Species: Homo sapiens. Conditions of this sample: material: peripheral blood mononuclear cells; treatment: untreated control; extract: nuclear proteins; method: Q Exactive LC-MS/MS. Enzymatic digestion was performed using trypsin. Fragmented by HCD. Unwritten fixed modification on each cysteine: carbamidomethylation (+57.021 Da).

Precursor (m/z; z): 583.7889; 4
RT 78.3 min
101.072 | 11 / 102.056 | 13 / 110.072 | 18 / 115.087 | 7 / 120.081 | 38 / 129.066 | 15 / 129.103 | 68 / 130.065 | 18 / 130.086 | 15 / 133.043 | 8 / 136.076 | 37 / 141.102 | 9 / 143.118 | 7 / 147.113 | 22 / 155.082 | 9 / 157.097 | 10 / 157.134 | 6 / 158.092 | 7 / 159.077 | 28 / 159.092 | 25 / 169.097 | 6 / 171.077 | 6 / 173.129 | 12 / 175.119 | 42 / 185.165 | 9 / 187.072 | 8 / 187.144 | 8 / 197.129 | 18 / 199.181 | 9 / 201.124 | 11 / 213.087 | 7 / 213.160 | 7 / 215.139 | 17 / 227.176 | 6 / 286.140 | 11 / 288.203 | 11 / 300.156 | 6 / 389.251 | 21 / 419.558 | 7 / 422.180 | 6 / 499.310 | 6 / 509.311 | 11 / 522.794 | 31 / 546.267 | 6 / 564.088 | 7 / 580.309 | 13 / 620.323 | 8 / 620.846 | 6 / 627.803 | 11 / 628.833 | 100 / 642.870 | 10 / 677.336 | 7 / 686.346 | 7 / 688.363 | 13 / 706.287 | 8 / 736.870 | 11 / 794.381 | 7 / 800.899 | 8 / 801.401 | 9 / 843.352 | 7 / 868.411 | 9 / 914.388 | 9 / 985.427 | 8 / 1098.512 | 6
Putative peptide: CKVTGWGATDPDSLRPSDTLR
Assignment confidence: 98%
PTMs: only the fixed ones | Chemical formula: C98H158N30O34S | Theoretical neutral mass: 2331.1277 Da | Protein's organism: Homo sapiens | Precursor neutral mass: 2331.126 Da | Residues the ladder does not order: C1-G5, G7-A8, S13-R15, P16-D18
Peak labels:
101.072 | 11 = none / 102.056 | 13 = none / 110.072 | 18 = none / 115.087 | 7 = none / 120.081 | 38 = none / 129.066 | 15 = none / 129.103 | 68 = none / 130.065 | 18 = none / 130.086 | 15 = none / 133.043 | 8 = a(1) / 136.076 | 37 = none / 141.102 | 9 = none / 143.118 | 7 = none / 147.113 | 22 = none / 155.082 | 9 = none / 157.097 | 10 = none / 157.134 | 6 = none / 158.092 | 7 = y(1)-NH3 / 159.077 | 28 = none / 159.092 | 25 = imm(W) / 169.097 | 6 = none / 171.077 | 6 = none / 173.129 | 12 = none / 175.119 | 42 = y(1) / 185.165 | 9 = none / 187.072 | 8 = none / 187.144 | 8 = none / 197.129 | 18 = none / 199.181 | 9 = none / 201.124 | 11 = none / 213.087 | 7 = none / 213.160 | 7 = none / 215.139 | 17 = none / 227.176 | 6 = none / 286.140 | 11 = none / 288.203 | 11 = y(2) / 300.156 | 6 = none / 389.251 | 21 = y(3) / 419.558 | 7 = y(11)^3+ / 422.180 | 6 = none / 499.310 | 6 = none / 509.311 | 11 = none / 522.794 | 31 = y(9)^2+ / 546.267 | 6 = b(5) / 564.088 | 7 = none / 580.309 | 13 = y(10)^2+ / 620.323 | 8 = y(11)-NH3^2+ / 620.846 | 6 = none / 627.803 | 11 = none / 628.833 | 100 = y(11)^2+ / 642.870 | 10 = none / 677.336 | 7 = y(12)-H2O^2+ / 686.346 | 7 = y(12)^2+ / 688.363 | 13 = y(6) / 706.287 | 8 = none / 736.870 | 11 = y(13)^2+ / 794.381 | 7 = none / 800.899 | 8 = y(15)^2+ / 801.401 | 9 = y(15)^2+ M+1 / 843.352 | 7 = none / 868.411 | 9 = none / 914.388 | 9 = none / 985.427 | 8 = none / 1098.512 | 6 = none